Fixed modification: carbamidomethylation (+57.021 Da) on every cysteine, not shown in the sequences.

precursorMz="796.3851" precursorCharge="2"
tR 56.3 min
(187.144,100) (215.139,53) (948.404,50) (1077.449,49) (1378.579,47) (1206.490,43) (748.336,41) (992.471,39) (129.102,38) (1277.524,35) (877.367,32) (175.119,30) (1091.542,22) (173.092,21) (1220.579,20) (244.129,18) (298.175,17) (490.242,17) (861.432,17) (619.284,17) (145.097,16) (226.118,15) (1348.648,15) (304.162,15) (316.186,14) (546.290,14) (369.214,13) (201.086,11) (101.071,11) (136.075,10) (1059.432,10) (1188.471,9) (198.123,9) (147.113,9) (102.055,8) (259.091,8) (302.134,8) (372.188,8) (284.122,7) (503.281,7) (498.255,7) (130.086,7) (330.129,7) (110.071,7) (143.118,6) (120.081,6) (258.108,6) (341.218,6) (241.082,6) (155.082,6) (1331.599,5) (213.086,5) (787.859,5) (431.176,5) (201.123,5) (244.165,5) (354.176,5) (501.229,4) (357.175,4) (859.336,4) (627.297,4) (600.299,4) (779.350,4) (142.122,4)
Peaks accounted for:
  175.119 y1 +R
  304.162 y2 +E
  546.290 y4 +LE
  861.432 y7 +ISD
  992.471 y8 +M
  1091.542 y9 +V
  1220.579 y10 +E
  1348.648 y11 +Q
  244.129 b2 +N[Deamidated]K
  372.188 b3 +Q
  501.229 b4 +E
  600.299 b5 +V
  226.118 b2-18
  354.176 b3-18
  357.175 internal QEV
  101.071 imm. Q
  102.055 imm. E
Candidate peptides:
1) N[Deamidated]KQEVMISDLEER (near certain, 98%)
Modifications: deamidation on N1 | Chemical formula: C65H110N18O26S | Mass error: -0.2 ppm | Intensity explained: 24% | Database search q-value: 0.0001 | Observed mass: 1590.756 Da | Order taken from the database: N1-K2, I7-D9, L10-E11

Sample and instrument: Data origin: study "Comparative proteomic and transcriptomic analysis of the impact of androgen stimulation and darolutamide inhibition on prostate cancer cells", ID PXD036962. Material from Homo sapiens was analysed. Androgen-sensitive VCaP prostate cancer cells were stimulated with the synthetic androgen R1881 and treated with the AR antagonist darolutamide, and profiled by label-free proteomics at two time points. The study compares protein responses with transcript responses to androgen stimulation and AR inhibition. Conditions of this sample: strain: VCaP; material: prostate cancer cell line. Enzymatic digestion was performed using trypsin. Fragmentation: HCD; instrument: Q Exactive Plus.